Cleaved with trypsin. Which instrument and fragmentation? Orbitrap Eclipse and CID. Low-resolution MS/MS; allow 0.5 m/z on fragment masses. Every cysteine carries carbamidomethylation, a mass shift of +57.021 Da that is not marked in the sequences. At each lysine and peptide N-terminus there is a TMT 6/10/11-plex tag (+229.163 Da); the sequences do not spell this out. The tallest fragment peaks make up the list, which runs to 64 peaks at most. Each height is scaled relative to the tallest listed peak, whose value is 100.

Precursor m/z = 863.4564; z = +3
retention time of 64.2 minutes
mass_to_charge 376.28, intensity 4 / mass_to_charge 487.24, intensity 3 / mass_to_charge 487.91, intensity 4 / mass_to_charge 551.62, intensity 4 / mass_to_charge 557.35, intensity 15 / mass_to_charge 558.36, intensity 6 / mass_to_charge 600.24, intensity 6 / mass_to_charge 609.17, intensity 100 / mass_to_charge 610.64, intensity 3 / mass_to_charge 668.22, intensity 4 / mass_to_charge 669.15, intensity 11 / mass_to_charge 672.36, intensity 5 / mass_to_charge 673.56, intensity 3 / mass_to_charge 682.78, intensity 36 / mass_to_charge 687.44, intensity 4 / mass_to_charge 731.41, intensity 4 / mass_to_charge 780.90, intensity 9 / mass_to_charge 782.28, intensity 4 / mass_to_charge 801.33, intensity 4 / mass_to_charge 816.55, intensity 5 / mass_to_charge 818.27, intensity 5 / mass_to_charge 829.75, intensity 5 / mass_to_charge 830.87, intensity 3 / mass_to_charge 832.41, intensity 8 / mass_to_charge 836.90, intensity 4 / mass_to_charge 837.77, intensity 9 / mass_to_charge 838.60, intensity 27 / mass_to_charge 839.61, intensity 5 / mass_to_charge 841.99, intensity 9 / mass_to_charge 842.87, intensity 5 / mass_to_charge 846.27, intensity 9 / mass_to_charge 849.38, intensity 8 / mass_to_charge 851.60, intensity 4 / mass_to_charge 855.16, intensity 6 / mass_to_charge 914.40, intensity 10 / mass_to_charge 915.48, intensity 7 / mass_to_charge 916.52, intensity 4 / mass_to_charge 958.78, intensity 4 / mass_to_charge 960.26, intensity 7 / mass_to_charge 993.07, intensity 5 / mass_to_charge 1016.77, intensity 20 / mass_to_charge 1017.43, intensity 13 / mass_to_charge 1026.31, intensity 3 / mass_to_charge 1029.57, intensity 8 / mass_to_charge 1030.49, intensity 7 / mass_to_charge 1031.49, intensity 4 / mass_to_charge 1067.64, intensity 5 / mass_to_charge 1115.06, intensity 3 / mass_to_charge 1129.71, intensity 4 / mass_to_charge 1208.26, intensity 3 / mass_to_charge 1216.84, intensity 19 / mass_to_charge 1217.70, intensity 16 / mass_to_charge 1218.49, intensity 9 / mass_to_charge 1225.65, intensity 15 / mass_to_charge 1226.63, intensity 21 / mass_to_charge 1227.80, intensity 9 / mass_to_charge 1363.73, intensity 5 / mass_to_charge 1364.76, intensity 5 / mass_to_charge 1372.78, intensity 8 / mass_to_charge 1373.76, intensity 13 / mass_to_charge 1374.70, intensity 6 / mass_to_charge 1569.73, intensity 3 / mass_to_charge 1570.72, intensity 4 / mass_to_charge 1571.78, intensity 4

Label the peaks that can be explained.
- y5, 557.35
- y6, 672.36
- y7, 801.33
- y8, 914.40
- y9, 1029.57
- y11, 1225.65
- y12, 1372.78
- b7, 1216.84
- b7²⁺, 609.17
- b8, 1363.73
- b8²⁺, 682.78
- b10²⁺, 780.90
- b11²⁺, 837.77
- b14²⁺, 1016.77
- a4, 816.55
- y5 M+1, 558.36
- y8 M+1, 915.48
- b7 M+1, 1217.70
- b8 M+1, 1364.76

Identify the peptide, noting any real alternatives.
AKGEEQDFPVDLEDTIAPR
Match confidence: 99%